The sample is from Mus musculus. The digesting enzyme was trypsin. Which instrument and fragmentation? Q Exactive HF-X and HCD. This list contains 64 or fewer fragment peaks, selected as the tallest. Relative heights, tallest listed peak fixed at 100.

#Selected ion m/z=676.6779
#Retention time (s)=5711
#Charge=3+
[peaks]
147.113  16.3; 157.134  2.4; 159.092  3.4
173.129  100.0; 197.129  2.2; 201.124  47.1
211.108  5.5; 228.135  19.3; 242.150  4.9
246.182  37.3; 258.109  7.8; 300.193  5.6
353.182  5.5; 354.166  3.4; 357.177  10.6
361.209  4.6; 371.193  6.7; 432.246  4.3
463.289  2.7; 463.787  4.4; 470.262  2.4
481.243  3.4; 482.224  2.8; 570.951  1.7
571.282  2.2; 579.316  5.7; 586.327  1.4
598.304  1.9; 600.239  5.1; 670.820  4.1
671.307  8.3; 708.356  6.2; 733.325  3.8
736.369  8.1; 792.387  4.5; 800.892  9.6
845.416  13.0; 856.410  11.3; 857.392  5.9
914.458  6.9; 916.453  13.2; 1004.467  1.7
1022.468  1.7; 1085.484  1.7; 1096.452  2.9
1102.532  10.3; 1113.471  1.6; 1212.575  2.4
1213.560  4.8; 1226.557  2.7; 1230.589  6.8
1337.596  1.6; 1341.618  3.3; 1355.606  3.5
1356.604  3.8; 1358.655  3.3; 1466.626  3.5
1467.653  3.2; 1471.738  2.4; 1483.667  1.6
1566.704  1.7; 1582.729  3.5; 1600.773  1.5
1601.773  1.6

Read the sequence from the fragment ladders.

In neutral form, the 3+ precursor at m/z 676.6779 has a mass of 2027.012 Da.

Stepping through the y ions from the C-terminus, beginning from water plus a proton (19.018):
y1 147.113: +128.095 = K
y2 246.182: +99.069 = V
y3 361.209: +115.027 = D
y4 432.246: +71.037 = A
y5 579.316: +147.070 = F
y6 708.356: +129.040 = E
y7 845.416: +137.060 = H
y8 916.453: +71.037 = A
y9 1102.532: +186.079 = W
y10 1230.589: +128.057 = Q
y11 1358.655: +128.066 = Q
y12 1471.738: +113.083 = L/I
y13 1600.773: +129.035 = E
Gap between the last y ion and the whole peptide (MH+): 427.25 = an unassigned stretch

Here is the b series, read from the N-terminus and starting from a proton (1.007):
b2 201.124: +200.117 = a gap that fits L/I + S, or T + V (order open)
b3 300.193: +99.069 = V

Given the precursor mass, the b ion at 300.193 and the y ion at 1600.773 break bonds that are 128.06 apart: Q

Combined: [200.117]VQELQQWAHEFADVK. These steps give only the mass of each gap. Any L could be I.

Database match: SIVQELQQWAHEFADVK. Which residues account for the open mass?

The gap of 200.117 is SI, calculated 200.116.
Whole peptide: calculated 2027.011 Da, measured 2027.012.

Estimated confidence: 99%
Ions assigned:
147.113 y1
246.182 y2
361.209 y3
432.246 y4
579.316 y5
708.356 y6
845.416 y7
916.453 y8
1102.532 y9
1230.589 y10
1358.655 y11
1471.738 y12
736.369 y12++
1600.773 y13
800.892 y13++
914.458 y15++
201.124 b2
300.193 b3
1212.575 y10-H2O
1213.560 y10-NH3
1341.618 y11-NH3
670.820 y11-H2O++
856.410 y14-NH3++
173.129 a2
228.135 VQ internal
242.150 LQ internal
258.109 QE internal
353.182 QEL-H2O internal
357.177 VQE internal
371.193 QEL internal
470.262 IVQE internal
159.092 imm(W)
1601.773 y13 isotope